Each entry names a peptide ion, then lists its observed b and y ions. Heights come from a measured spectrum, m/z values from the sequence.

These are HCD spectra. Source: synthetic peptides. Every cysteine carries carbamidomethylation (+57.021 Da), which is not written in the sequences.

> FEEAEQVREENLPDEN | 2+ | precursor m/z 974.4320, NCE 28
262.103	5	y2
277.118	11	b2
377.130	3	y3
406.161	6	b3
474.183	100	y4
477.198	4	b4
587.267	9	y5
681.302	5	b11²⁺
734.299	3	b6
737.844	4	b12²⁺
833.368	4	b7
908.405	2	b15²⁺
989.469	4	b8
1115.496	12	y9
1118.511	3	b9
1214.565	4	y10
1247.554	8	b10
1361.597	14	b11
1471.666	5	y12
1474.681	77	b12

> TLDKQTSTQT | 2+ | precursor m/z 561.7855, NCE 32
120.066	39	y1
215.139	93	b2
248.124	39	y2
330.166	29	b3
586.320	39	b5
687.367	46	b6
774.399	39	b7
875.447	39	b8
908.432	100	y8

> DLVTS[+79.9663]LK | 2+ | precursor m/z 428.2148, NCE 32
147.113	39	y1
229.118	100	b2
260.197	59	y2
314.159	2	y5²⁺
328.187	4	b3
370.701	2	y6²⁺
427.195	10	y3
528.243	20	y4
627.311	65	y5

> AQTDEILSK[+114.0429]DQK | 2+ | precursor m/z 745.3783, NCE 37
147.113	11	y1
200.103	84	b2
275.171	27	y2
301.151	19	b3
390.198	28	y3
416.178	6	b4
545.220	6	b5
632.336	36	y4
719.368	100	y5
832.452	86	y6
945.536	32	y7
1074.579	17	y8
1189.606	15	y9
1290.654	27	y10

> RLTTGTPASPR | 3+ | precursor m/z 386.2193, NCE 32
175.119	13	y1
264.150	60	y5²⁺
270.192	5	b2
272.172	15	y2
315.682	2	b6²⁺
359.204	43	y3
371.240	9	b3
430.241	92	y4
472.288	14	b4
527.294	100	y5
529.309	60	b5
630.357	20	b6

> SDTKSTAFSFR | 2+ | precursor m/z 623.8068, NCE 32
175.119	6	y1
203.066	9	b2
304.114	3	b3
322.187	2	y2
409.219	5	y3
432.209	2	b4
472.253	13	y8²⁺
519.241	5	b5
522.777	17	y9²⁺
556.288	11	y4
580.291	3	y10²⁺
627.325	14	y5
728.373	30	y6
815.405	100	y7
943.500	12	y8
1044.547	5	y9

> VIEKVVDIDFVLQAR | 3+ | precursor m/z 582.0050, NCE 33
175.119	7	y1
213.160	12	b2
244.153	3	y4²⁺
246.156	9	y2
293.687	2	y5²⁺
342.202	3	b3
374.215	28	y3
392.234	2	b7²⁺
470.297	6	b4
487.299	100	y4
506.290	3	b9²⁺
569.366	13	b5
586.367	46	y5
668.434	7	b6
733.436	29	y6
766.428	2	y13²⁺
783.461	18	b7
848.462	19	y7
896.545	4	b8
961.547	3	y8
1011.572	24	b9
1076.573	3	y9
1158.641	6	b10
1175.642	4	y10
1274.710	2	y11